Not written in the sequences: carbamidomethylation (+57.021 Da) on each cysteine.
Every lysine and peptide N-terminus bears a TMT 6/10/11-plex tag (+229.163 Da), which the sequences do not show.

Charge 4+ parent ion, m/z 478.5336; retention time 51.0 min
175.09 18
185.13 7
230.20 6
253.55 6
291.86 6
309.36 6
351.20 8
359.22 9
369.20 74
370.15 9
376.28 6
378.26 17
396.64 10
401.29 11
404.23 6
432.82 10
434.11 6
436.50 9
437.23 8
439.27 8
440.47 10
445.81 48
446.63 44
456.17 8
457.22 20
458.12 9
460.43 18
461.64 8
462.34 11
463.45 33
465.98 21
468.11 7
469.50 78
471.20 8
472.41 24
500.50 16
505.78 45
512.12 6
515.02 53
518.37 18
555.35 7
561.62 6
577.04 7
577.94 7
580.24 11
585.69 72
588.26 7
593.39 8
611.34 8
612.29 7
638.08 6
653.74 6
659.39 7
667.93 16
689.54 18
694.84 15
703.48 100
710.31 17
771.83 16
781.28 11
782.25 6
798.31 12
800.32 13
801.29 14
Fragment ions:
175.09	y1
185.13	y3 2+
351.20	y3-H2O
359.22	b1
369.20	y3
370.15	y3 isotope
436.50	y7 2+
445.81	b7 3+
469.50	b8 3+
515.02	b9 3+
667.93	b7 2+
703.48	b8 2+
771.83	b9 2+
Match: EKRPAFFAHPPR
Confidence in the match: fairly high
Other possibilities: none close
Modifications: only the fixed ones
Chemical formula: C84[13C]8H141N23[15N]2O19
Mass error: +0.4 ppm
Intensity explained: 40%
From protein: NADH-dependent butanol dehydrogenase A (PAPYR_276, A0ABQ8UVA6)
Protein positions: 162-173
Organism: Paratrimastix pyriformis
Residues the ladder does not order: K2-A5

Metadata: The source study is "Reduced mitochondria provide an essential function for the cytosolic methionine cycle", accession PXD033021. Organism: Paratrimastix pyriformis. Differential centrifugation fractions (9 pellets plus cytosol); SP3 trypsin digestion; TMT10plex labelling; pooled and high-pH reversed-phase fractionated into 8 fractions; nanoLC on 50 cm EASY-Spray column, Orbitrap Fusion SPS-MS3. Sample conditions: material: cells; tmt channels: differential centrifugation subcellular fractions (LOPIT). Protein cleavage by trypsin. Spectra were acquired by CID fragmentation; the instrument was Orbitrap Fusion. MS2 resolution: low (0.5 m/z tolerance).